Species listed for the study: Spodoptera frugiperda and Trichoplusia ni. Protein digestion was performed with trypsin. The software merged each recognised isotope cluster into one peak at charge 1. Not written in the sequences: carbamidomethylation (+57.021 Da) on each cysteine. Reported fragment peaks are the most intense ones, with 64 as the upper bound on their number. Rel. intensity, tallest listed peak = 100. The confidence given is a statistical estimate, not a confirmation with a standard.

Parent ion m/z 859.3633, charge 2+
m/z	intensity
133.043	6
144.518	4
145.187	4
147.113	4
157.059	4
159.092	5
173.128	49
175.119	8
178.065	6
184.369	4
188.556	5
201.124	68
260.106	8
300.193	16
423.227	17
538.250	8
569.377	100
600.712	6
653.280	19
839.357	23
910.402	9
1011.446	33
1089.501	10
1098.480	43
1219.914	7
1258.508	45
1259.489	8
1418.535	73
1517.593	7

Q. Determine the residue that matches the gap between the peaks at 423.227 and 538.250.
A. The gap comes to 115.023. The residue that fits is aspartate (D), residue mass 115.027.

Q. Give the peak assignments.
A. 147.113 [y(1)] | 423.227 [y(3)] | 538.250 [y(4)] | 653.280 [y(5)] | 839.357 [y(6)] | 910.402 [y(7)] | 1011.446 [y(8)] | 1098.480 [y(9)] | 1258.508 [y(10)] | 1418.535 [y(11)] | 1517.593 [y(12)] | 201.124 [b(2)] | 300.193 [b(3)] | 173.128 [a(2)] | 260.106 [internal VC] | 133.043 [Imm-C(cam)] | 159.092 [Imm-W]

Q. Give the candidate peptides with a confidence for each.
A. SLVCCSTAWDDFEK (very strong, 99%)

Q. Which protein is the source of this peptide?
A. UPF0415 protein C7orf25 homolog (LOC113500758, A0A7E5WAH8, Trichoplusia ni), residues 296 to 309.

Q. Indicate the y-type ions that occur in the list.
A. y1, y3, y4, y5, y6, y7, y8, y9, y10, y11 and y12.